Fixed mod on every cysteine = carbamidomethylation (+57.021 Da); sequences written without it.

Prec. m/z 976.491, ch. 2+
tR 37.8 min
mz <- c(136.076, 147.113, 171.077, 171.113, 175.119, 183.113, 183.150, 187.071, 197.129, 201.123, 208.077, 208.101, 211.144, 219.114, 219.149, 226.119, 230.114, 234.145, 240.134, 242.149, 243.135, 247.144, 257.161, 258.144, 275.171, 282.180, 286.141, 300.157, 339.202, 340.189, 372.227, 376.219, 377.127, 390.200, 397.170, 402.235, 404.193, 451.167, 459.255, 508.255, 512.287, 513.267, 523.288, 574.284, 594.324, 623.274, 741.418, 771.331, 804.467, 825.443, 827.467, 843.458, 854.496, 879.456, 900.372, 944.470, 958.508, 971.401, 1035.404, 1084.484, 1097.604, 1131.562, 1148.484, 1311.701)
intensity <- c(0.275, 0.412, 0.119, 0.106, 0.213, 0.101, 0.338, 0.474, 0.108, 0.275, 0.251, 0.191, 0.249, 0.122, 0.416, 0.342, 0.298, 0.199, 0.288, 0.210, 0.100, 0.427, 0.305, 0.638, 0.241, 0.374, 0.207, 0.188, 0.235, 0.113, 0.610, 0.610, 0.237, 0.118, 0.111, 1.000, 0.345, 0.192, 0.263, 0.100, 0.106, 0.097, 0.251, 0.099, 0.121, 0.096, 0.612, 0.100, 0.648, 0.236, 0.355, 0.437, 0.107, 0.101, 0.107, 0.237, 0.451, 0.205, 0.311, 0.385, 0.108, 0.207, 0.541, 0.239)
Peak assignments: y1 (147.11), y2-H2O (257.16), y2-NH3 (258.14), y2 (275.17), internal ALP (282.18), y3 (376.22), b3-H2O (377.13), y4 (523.29), y5 (594.32), b11++ (623.27), y7 (804.47), b8-CH4SO (900.37), precursor-CH4SO++ (944.47), b9-CH4SO (971.40), b9 (1035.40), b10-CH4SO (1084.48), b10 (1148.48), y12 (1311.70)
Plausible peptides: {"FSCM[Oxidation]VGHEALPLAFTQK": "99%"}
Modified residues: oxidation on M4 | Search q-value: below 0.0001 | Observed mass: 1950.967 Da

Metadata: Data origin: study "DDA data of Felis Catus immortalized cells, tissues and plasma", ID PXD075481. The sample originates from Felis catus. Sample conditions: material: brain tissue; health: healthy. The proteins were cleaved with trypsin. Spectra were acquired by HCD fragmentation; the instrument was Q Exactive HF.